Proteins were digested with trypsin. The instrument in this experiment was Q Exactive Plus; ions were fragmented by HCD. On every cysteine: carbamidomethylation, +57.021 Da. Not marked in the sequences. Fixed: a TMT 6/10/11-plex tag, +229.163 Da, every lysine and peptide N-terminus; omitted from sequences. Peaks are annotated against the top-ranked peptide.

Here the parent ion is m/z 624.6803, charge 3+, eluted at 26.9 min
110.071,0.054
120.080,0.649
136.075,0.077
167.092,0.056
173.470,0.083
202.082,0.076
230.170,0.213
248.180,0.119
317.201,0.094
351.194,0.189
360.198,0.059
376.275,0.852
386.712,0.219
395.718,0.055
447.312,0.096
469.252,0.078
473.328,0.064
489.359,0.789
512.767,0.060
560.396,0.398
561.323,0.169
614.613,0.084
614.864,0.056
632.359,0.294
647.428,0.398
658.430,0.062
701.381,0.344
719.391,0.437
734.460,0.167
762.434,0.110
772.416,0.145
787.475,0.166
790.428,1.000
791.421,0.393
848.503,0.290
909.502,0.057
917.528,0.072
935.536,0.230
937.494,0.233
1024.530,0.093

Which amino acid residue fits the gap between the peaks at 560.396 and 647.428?
The gap equals 87.032 and corresponds to serine (S), which has a residue mass of 87.032.

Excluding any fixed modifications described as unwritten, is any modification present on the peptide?
None.

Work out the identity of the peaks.
376.275	y1
489.359	y2
560.396	y3
647.428	y4
734.460	y5
848.503	y7
935.536	y8
317.201	b1
561.323	b3
632.359	b4
719.391	b5
790.428	b6
937.494	b7
1024.530	b8
917.528	y8-H2O
701.381	b5-H2O
772.416	b6-H2O
762.434	a6
909.502	a7
202.082	internal SGG
120.080	Imm-F
230.170	whole tag

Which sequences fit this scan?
{"SPFASAFSGGSSALK": 0.99}

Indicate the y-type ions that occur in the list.
y1, y2, y3, y4, y5, y7 and y8.